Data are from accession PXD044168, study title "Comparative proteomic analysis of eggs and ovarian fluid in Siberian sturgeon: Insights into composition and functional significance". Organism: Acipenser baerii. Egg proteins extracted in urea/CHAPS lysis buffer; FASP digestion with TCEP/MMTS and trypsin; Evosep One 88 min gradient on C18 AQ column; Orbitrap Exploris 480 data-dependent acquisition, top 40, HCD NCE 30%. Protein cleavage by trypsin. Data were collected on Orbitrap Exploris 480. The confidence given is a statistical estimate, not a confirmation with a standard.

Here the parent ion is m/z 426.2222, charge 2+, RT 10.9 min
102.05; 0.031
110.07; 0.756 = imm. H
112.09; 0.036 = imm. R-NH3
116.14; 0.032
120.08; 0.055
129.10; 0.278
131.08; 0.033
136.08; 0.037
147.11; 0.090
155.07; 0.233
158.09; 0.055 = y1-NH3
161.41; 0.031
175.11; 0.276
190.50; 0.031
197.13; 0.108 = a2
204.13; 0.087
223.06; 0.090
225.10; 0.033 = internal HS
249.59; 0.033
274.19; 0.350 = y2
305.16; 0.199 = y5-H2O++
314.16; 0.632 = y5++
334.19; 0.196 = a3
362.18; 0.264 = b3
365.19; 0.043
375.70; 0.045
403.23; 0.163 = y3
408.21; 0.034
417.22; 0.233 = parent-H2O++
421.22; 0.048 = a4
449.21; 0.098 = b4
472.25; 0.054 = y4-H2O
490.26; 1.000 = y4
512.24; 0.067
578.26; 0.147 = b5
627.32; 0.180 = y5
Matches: {"[-17.0265]-QLHSEVR": "98%"}
PTMs: cyclisation to pyroglutamate on the N-terminus | Calculated monoisotopic mass: 850.4297 Da | Error: +0.2 ppm | Neutral mass: 850.430 Da